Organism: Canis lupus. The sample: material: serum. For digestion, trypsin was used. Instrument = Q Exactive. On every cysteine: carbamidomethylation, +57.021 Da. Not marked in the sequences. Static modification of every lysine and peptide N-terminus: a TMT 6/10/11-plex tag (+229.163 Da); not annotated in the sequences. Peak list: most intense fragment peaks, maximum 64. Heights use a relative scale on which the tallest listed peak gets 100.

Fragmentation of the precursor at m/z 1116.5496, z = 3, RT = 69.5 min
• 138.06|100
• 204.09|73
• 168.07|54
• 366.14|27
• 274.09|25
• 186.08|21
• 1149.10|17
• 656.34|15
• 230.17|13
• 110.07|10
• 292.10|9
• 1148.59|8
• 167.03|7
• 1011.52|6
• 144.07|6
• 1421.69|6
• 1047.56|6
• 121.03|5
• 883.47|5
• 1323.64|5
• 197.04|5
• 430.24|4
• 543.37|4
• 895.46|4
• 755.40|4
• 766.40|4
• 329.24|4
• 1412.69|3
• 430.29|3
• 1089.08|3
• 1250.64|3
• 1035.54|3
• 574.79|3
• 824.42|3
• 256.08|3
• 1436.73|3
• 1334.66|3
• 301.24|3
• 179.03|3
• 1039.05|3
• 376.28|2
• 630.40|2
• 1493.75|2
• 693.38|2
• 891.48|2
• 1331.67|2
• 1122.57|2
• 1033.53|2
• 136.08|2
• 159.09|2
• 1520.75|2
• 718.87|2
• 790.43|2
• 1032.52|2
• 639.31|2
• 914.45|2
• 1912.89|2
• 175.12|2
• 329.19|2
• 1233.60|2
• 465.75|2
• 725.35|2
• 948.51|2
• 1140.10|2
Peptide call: VTISCTGSSSNIGGNYVSWHQQVPETGPR
Confidence in the match: 99%
Formula: C140[13C]4H224N41[15N]O48S
Monoisotopic mass: 3346.6203 Da
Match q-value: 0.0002
Observed mass: 3346.627 Da
Order not fixed by the main ion series: S10-N11, G14-Y16, P24-E25, G27-P28
Interpreted peaks: {"y1": 175.12, "y3": 329.19, "y4": 430.24, "y6": 656.34, "y7": 755.40, "y8": 883.47, "y9": 1011.52, "y10": 1148.59, "y10^2": 574.79, "y11": 1334.66, "y12": 1421.69, "y13": 1520.75, "b1": 329.24, "b2": 430.29, "b3": 543.37, "b4": 630.40, "b5": 790.43, "b6": 891.48, "b7": 948.51, "b8": 1035.54, "b9": 1122.57, "b11": 1323.64, "b12": 1436.73, "b13": 1493.75, "y6-NH3": 639.31, "a1": 301.24, "immonium H": 110.07, "immonium Y": 136.08, "immonium W": 159.09, "whole tag": 230.17}